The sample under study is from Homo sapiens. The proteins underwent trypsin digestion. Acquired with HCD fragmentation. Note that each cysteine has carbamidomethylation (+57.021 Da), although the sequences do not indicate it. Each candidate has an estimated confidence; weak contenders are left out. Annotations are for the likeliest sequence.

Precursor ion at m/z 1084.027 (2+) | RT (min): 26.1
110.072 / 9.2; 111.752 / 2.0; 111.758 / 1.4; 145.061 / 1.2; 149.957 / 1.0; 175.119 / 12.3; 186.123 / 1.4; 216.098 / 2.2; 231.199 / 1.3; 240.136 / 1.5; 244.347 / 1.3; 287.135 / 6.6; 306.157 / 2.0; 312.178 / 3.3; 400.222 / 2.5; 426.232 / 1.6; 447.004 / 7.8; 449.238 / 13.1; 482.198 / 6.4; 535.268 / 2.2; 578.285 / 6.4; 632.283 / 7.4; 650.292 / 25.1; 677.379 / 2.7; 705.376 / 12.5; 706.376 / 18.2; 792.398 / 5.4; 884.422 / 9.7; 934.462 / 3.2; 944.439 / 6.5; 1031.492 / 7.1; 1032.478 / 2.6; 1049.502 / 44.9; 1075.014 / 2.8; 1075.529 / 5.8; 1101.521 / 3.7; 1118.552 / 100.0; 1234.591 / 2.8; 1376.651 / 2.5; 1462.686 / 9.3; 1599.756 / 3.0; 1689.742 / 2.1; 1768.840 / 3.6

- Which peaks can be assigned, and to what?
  {"H immonium": 110.07, "internal SG": 145.06, "y1+": 175.12, "internal SGA": 216.10, "b3-H2O+": 240.14, "internal SGAA": 287.14, "internal PAH": 306.16, "y2+": 312.18, "b5+": 400.22, "y3+": 449.24, "y4+": 578.29, "a8+": 677.38, "b8+": 705.38, "y5+": 706.38, "b9+": 792.40, "y15++": 884.42, "b12-H2O+": 1031.49, "b12+": 1049.50, "precursor-H2O++": 1075.01, "y8-NH3+": 1101.52, "y8+": 1118.55, "y12+": 1462.69, "y13+": 1599.76}

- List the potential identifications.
  LSGAAPAHSAADPWEKEHHR
Probability correct: 0.99